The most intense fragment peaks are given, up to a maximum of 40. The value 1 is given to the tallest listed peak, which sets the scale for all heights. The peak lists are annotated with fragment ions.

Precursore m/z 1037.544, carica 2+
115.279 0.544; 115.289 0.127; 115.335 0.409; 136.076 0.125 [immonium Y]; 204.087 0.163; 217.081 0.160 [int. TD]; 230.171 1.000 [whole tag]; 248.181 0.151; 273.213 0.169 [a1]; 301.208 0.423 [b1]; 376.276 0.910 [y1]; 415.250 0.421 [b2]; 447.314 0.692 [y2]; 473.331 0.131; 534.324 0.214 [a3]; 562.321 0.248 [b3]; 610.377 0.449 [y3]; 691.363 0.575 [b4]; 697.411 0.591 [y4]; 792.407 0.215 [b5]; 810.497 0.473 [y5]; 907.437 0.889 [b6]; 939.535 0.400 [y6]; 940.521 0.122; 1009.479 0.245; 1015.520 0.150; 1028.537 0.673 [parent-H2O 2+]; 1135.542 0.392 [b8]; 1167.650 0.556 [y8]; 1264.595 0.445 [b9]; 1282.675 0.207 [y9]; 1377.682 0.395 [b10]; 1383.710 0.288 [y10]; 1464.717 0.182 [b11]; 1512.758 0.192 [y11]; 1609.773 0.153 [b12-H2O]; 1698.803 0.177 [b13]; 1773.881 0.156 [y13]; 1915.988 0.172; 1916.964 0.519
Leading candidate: (+229.16)-ANFETDEVELSYAK(+229.16)
Estimated probability: 99%
Theoretical neutral mass: 2073.0672 Da
Intensity explained: 81%
Peptide ends: one end was not made by the enzyme
Order not shown by the fragments: E7-V8

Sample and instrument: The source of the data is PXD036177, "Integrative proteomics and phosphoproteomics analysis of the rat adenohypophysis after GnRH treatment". The sample material stems from Rattus norvegicus. The enzyme used for digestion was trypsin. The measurements used Q Exactive HF as the mass spectrometer and HCD for fragmentation.